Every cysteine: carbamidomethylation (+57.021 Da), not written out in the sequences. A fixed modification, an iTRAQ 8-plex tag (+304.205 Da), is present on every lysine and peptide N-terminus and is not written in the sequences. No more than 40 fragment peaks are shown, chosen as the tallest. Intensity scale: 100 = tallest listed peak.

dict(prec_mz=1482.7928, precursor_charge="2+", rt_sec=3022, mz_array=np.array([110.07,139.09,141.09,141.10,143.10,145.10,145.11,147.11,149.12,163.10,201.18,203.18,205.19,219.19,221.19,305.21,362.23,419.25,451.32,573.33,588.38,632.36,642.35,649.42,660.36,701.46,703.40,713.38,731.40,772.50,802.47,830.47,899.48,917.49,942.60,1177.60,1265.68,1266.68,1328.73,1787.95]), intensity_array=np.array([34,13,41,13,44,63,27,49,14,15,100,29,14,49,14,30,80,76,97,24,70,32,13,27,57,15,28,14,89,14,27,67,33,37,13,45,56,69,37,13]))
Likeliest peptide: GGPGSAVSPYPTFNPSSDVAALHK
Assignment confidence: 99%
Elemental formula: C119[13C]14H206N34[15N]2O40; Precursor error: +3.6 ppm; Matched intensity: 60%; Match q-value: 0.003; Protein's organism: Homo sapiens; Measured neutral mass: 2963.571 Da; Residues the ladder does not order: P3-G4, P9-Y10, P11-N14, P15-D18, V19-A20
Peak identities:
451.32: y(1)
731.40: b(6)
362.23: b(1)
419.25: b(2)
588.38: y(2)
830.47: b(7)
660.36: b(5)
1177.60: b(10)
917.49: b(8)
1328.73: y(10)
110.07: imm. H
899.48: b(8)-H2O
632.36: a(5)
305.21: whole tag
703.40: a(6)
802.47: a(7)
573.33: b(4)
701.46: y(3)
713.38: b(6)-H2O
772.50: y(4)
942.60: y(6)
642.35: b(5)-H2O
1787.95: y(14)

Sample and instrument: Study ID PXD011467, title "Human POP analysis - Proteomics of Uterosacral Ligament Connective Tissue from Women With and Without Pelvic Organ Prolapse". The sample is from Homo sapiens. Recorded for this sample: material: uterosacral ligament connective tissue. Cleavage enzyme: trypsin. Mass spectrometer used: Q Exactive.